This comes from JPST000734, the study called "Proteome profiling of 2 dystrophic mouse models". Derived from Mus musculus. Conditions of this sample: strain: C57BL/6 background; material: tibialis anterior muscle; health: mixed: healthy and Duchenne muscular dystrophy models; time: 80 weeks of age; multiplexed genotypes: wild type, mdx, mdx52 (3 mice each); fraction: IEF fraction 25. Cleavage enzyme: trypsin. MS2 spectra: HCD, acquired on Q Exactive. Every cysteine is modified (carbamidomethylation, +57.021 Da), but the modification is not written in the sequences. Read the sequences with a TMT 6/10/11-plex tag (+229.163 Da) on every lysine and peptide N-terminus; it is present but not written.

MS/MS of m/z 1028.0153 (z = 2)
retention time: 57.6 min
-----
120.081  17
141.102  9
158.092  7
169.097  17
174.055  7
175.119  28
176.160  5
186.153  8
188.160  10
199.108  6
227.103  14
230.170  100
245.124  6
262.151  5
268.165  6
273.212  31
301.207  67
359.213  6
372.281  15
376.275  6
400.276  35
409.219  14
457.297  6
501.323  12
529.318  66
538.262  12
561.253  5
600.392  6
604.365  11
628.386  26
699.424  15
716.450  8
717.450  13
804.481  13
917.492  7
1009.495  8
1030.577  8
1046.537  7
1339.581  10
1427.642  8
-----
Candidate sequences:
#1 AVEVAW(+31.99)ETLQEEFSR: 90%
Modifications: dioxidation on W6 | Precursor mass error: +0.1 ppm | Explained intensity: 77%
Assigned peaks: whole tag (230.17); b_1 (301.21); b_3 (529.32); b_2 (400.28); a_1 (273.21); y_1 (175.12); b_4 (628.39); imm. F (120.08); a_2 (372.28); b_5 (699.42); y_3 (409.22); a_3 (501.32); y_4 (538.26); y_10-NH3 (1339.58); y_8 (1009.50); y_11 (1427.64); y_1-NH3 (158.09); b_6 (917.49); b_7 (1046.54); y_2-NH3 (245.12); a_4 (600.39); y_9-NH3^2+ (561.25); y_2 (262.15)